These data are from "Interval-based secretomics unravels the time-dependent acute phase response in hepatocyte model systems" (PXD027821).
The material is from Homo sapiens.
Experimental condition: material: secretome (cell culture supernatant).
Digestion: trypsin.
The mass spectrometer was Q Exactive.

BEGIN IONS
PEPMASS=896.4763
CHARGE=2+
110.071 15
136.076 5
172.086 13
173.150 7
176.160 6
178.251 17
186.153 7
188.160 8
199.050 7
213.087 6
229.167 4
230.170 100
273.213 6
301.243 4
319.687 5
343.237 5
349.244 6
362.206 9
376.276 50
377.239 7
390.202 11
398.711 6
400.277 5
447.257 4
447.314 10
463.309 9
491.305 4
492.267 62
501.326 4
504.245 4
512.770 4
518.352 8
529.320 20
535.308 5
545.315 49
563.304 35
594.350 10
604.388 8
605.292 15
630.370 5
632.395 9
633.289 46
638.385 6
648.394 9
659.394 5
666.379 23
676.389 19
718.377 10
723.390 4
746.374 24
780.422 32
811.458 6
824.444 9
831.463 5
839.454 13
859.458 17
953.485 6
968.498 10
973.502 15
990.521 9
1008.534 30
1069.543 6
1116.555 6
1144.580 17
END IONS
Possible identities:
1) (tmt)-FDAIYETEMSK(tmt), 90%
PTMs: a TMT 6/10/11-plex tag on the N-terminus and a TMT 6/10/11-plex tag on K11; Precursor mass error: +11.9 ppm; Matched intensity: 42%; Taxon: Homo sapiens; Observed mass: 1790.938 Da
Matched peaks: Imm-Y (136.08), intact tag (230.17), a(1) (349.24), y(1) (376.28), b(1) (377.24), y(2) (463.31), b(2) (492.27), a(3) (535.31), b(3) (563.30), y(3) (594.35), a(4) (648.39), b(4) (676.39), y(4) (723.39), a(5) (811.46), y(5) (824.44), b(5) (839.45), y(6) (953.49), b(6) (968.50), b(7) (1069.54), y(7) (1116.56)